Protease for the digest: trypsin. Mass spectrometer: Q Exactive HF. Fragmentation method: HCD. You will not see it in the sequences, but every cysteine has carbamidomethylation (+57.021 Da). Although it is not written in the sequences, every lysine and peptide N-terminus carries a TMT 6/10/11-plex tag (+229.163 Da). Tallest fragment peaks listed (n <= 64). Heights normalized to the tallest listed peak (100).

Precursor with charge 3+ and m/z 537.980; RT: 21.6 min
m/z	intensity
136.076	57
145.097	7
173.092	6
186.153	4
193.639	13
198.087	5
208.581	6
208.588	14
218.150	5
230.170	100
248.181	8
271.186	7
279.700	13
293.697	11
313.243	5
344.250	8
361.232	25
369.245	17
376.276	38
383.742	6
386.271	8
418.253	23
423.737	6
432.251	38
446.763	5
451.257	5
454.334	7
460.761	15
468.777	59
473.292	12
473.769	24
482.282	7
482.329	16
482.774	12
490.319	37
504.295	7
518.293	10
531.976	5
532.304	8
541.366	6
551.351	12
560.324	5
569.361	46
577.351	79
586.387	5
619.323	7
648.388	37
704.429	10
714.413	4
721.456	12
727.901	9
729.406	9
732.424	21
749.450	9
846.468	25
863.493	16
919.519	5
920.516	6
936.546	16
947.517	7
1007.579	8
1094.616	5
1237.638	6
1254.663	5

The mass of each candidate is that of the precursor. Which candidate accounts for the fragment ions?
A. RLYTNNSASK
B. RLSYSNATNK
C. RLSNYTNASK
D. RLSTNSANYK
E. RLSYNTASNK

E (RLSYNTASNK).

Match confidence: 0.99
Labelled peaks: whole tag at 230.170, y3+ at 577.351, Y immonium at 136.076, b3-NH3+ at 569.361, y1+ at 376.276, b5++ at 432.251, y2+ at 490.319, y4+ at 648.388, b5-NH3+ at 846.468, b6-H2O++ at 473.769, b4-NH3+ at 732.424, b5+ at 863.493, b2-NH3+ at 482.329, b1++ at 193.639, y2-NH3+ at 473.292, b6++ at 482.774, a4+ at 721.456, b3++ at 293.697, b7++ at 518.293, b4+ at 749.450, parent-NH3+++ at 532.304, b1+ at 386.271, int(TA-CO) at 145.097, b6-NH3+ at 947.517, b5-NH3++ at 423.737, int(TA) at 173.092, b3+ at 586.387, parent-H2O+++ at 531.976, y3-NH3+ at 560.324